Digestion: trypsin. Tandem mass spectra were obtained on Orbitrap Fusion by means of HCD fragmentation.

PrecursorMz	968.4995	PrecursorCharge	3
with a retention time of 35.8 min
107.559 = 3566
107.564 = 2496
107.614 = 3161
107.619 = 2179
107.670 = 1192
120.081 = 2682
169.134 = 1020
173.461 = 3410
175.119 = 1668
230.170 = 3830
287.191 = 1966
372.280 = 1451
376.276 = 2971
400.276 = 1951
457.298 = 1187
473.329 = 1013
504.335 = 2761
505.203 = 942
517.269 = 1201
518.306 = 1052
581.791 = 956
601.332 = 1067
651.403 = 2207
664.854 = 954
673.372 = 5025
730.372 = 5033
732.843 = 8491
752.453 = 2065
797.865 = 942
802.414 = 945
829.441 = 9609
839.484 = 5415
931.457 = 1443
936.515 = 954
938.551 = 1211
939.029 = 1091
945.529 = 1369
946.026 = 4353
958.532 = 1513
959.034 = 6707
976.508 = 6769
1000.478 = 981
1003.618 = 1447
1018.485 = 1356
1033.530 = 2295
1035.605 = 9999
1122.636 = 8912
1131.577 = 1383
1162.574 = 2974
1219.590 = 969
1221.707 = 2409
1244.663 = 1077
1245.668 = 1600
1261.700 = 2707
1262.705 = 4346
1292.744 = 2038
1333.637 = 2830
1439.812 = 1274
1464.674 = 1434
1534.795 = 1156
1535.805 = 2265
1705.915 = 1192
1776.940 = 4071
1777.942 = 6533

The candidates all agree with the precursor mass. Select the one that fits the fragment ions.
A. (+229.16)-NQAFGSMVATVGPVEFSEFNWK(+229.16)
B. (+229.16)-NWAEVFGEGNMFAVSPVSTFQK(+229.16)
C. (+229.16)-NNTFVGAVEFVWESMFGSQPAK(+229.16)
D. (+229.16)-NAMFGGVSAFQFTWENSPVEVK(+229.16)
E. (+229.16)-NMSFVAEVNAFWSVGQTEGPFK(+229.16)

Answer: B ((+229.16)-NWAEVFGEGNMFAVSPVSTFQK(+229.16)). The counts of b and y ions that match are 1 for A, 21 for B, 1 for C, 1 for D and 1 for E.

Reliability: 99%
Assigned peaks: y7 at 1035.605 | b5 at 829.441 | y8 at 1122.636 | b6 at 976.508 | y5 at 839.484 | b4 at 730.372 | whole tag at 230.170 | b8 at 1162.574 | y1 at 376.276 | b10 at 1333.637 | y2 at 504.335 | immonium F at 120.081 | y9 at 1221.707 | b7 at 1033.530 | y3 at 651.403 | y4 at 752.453 | y10 at 1292.744 | b11 at 1464.674 | y11 at 1439.812 | y6 at 938.551 | b3 at 601.332 | y7++ at 518.306 | b9 at 1219.590
Probably mixed in: (+229.16)-GLGTDEESILTLLTSR/2 at m/z 967.54, with y1 at 175.119 | b2 at 400.276 | b3 at 457.298 | b5 at 673.372 | b6 at 802.414 | b7 at 931.457 | y9 at 1003.618 | b8 at 1018.485 | b9 at 1131.577 | b10 at 1244.663 | y11 at 1261.700 | y14 at 1534.795